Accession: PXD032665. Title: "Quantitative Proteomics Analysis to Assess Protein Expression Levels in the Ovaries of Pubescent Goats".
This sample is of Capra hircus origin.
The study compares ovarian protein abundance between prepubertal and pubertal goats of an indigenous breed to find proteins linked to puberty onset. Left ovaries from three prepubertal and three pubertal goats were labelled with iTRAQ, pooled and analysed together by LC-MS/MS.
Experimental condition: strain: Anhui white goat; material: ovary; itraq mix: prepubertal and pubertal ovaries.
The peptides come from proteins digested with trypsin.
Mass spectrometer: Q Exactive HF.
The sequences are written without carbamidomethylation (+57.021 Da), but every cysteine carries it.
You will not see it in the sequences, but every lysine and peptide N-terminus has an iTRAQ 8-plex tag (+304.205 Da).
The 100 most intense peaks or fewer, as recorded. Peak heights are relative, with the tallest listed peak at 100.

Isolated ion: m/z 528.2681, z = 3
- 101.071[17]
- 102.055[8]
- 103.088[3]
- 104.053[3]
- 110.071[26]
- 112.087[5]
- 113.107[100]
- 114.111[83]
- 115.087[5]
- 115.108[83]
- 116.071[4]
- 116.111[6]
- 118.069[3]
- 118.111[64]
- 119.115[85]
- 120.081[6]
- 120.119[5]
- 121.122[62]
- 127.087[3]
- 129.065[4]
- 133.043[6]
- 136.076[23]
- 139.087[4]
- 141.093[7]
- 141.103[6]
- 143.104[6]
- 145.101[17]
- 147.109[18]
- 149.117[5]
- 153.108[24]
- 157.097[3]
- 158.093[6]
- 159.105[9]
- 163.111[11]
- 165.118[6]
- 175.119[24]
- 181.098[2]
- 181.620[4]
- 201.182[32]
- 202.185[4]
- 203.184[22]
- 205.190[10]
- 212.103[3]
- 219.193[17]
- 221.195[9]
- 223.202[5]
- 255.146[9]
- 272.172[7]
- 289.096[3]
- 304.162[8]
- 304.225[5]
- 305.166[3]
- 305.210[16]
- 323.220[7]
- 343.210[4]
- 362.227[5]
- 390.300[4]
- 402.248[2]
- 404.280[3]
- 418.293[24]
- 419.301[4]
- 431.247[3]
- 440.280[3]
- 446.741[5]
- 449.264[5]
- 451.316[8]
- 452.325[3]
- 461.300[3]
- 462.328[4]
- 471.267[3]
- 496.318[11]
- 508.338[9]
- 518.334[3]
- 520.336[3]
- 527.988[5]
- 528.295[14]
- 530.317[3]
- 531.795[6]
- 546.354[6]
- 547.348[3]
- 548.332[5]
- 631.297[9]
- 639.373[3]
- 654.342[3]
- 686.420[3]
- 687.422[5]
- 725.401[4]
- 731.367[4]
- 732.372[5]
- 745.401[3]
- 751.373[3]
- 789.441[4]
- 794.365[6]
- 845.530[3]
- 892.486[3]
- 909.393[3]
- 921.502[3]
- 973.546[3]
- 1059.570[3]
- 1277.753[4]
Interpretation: LQQDYCQAPR
How sure: 0.99
Mods: only the fixed ones; Elemental formula: C60[13C]7H107N20[15N]O21S; Calculated mass: 1581.7876 Da; Precursor error: -3.3 ppm; Share of listed intensity explained: 59%; Protein match: GB1/RHD3-type G domain-containing protein (LOC108633177, A0A452E2Q8); Location: 442-451
Assignments:
101.071 imm. Q
112.087 imm. R-NH3
113.107 reporter
114.111 reporter
115.108 reporter
116.111 reporter
118.111 reporter
119.115 reporter
120.119 reporter
121.122 reporter
133.043 imm. C(cam)
136.076 imm. Y
158.093 y1-NH3
175.119 y1
255.146 y2-NH3
272.172 y2
305.210 tag ion
343.210 y3
390.300 a1
418.293 b1
419.301 b1 iso1
471.267 y4
546.354 b2
631.297 y5
789.441 b4
794.365 y6
909.393 y7